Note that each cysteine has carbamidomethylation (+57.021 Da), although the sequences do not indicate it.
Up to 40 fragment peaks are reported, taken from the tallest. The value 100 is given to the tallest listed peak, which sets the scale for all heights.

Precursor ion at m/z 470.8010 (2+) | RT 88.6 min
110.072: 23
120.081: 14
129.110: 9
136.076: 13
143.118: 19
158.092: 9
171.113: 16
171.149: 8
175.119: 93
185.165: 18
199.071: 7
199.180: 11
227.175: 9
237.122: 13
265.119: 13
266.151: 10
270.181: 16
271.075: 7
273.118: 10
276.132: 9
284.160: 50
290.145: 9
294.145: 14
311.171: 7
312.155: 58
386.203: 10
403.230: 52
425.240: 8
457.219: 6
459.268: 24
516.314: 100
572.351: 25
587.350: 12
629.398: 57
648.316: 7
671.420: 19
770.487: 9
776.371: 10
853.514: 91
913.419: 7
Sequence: GIVVLGINR
ID confidence: confident
Elemental formula: C42H77N13O11
Calculated mass: 939.5866 Da
Precursor mass error: +1.0 ppm
Share of listed intensity explained: 26%
Bond coverage: 5 of 8
Protein match: Methylglutaconyl-CoA hydratase, mitochondrial (AUH, Q13825)
Location: 88-96
Fragment matches: {"y1": 175.119, "y4": 459.268, "y5": 572.351, "y6": 671.420, "y7": 770.487, "b2": 171.113, "b3": 270.181, "y1-NH3": 158.092, "a2": 143.118}

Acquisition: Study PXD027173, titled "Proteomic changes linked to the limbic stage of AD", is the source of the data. The sample was sourced from Homo sapiens. Sample details: material: brain tissue, entorhinal cortex; clinical group: Alzheimer's disease (Braak stage III-IV); extract: NAS-d3 chemical acetylation, unenriched peptides (global proteome and acetylome). For digestion, trypsin was used. For these measurements the instrument was Q Exactive HF and fragmentation was done by HCD.